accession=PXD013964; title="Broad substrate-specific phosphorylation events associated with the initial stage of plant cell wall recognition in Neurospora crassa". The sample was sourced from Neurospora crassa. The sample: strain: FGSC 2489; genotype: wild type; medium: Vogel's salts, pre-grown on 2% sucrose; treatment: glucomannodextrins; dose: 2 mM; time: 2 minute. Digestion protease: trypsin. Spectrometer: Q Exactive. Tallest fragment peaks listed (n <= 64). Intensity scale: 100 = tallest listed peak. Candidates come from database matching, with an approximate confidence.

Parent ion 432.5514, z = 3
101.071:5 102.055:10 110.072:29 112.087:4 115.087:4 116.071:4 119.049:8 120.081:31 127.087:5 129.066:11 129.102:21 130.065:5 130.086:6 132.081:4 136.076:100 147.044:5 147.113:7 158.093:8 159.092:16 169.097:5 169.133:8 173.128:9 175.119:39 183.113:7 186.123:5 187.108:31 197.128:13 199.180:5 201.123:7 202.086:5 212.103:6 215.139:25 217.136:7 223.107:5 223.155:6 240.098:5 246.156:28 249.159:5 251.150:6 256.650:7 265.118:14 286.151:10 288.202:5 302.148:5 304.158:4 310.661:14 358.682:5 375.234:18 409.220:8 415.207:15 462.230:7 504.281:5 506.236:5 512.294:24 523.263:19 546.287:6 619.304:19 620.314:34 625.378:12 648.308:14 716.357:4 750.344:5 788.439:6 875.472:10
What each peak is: y1 +R = 175.119, y2 +I = 288.202, y3 +S = 375.234, y4 +H = 512.294, y4 2+ = 256.650, y5 +L = 625.378, y6 +Y = 788.439, y7 +S = 875.472, y1-NH3 = 158.093, a2 = 265.118, immonium Q = 101.071, immonium E = 102.055, immonium H = 110.072, immonium R-NH3 = 112.087, immonium Y = 136.076
Best candidate: YEQSYLHSIR
Reliability: firm
Other candidates: n/a
Mods: none
Elemental formula: C58H86N16O18
Theoretical neutral mass: 1294.6306 Da
Matched intensity: 37%
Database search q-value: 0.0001